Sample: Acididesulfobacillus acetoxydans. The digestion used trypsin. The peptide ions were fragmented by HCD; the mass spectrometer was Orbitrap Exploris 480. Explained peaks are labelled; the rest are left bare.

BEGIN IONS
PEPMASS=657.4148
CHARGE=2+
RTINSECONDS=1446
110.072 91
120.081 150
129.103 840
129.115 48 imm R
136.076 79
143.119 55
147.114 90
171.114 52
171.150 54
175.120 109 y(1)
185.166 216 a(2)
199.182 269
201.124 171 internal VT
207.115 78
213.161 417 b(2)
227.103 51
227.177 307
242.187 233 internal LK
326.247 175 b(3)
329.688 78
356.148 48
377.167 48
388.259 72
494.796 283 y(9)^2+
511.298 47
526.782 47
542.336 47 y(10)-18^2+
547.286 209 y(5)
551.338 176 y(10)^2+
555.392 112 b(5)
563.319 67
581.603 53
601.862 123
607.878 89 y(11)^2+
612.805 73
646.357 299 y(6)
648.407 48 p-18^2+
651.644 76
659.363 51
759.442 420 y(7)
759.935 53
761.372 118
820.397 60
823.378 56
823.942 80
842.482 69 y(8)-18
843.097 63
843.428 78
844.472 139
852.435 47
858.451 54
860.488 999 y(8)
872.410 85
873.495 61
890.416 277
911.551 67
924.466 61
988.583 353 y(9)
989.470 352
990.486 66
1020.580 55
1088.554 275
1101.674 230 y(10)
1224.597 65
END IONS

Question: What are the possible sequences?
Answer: VLLKTLVTEAAR (0.99)
Likely interfering peptide: LLVVEEEDGLAK (2+, m/z 657.87): 147.114 y(1), 227.177 b(2), 388.259 y(4), 761.372 y(7), 890.416 y(8), 1088.554 y(10)